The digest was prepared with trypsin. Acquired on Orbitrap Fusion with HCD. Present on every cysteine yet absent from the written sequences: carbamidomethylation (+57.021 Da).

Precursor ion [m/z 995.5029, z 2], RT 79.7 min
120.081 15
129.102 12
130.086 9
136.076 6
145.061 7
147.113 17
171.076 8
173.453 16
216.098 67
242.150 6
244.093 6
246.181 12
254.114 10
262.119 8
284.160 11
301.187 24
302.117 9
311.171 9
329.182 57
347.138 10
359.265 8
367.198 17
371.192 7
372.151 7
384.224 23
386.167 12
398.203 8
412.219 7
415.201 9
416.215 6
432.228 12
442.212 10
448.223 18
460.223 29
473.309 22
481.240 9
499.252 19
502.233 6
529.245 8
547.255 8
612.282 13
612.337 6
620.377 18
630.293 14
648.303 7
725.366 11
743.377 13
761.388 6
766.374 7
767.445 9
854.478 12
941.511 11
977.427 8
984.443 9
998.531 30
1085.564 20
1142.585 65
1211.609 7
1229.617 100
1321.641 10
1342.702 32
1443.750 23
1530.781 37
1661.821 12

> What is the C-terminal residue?
That is lysine (K).

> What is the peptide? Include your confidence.
SGALMSTLSGSGSSFFNLVK
Est. probability: 99%

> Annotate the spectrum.
imm F	120.081
y1-H2O	129.102
y1-NH3	130.086
b2	145.061
y1	147.113
b3	216.098
GAL internal	242.150
y2	246.181
FN internal	262.119
a4	301.187
b4-H2O	311.171
b4	329.182
y3	359.265
a5	432.228
b5-H2O	442.212
b5	460.223
y4	473.309
b6-H2O	529.245
b6	547.255
y5	620.377
b7-H2O	630.293
b7	648.303
b8-H2O	743.377
b8	761.388
y6	767.445
y7	854.478
y8	941.511
y9	998.531
y10	1085.564
y11	1142.585
y12-H2O	1211.609
y12	1229.617
y13	1342.702
y14	1443.750
y15	1530.781
y16	1661.821

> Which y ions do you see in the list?
y1, y2, y3, y4, y5, y6, y7, y8, y9, y10, y11, y12, y13, y14, y15 and y16.

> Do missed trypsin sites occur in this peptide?
No missed sites.

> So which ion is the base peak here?
m/z 1229.617 corresponds to y12, i.e. the last 12 residues (SGSGSSFFNLVK), charge 1+.

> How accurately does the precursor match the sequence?
Referenced to the computed m/z of 995.5011, the error is +1.8 ppm.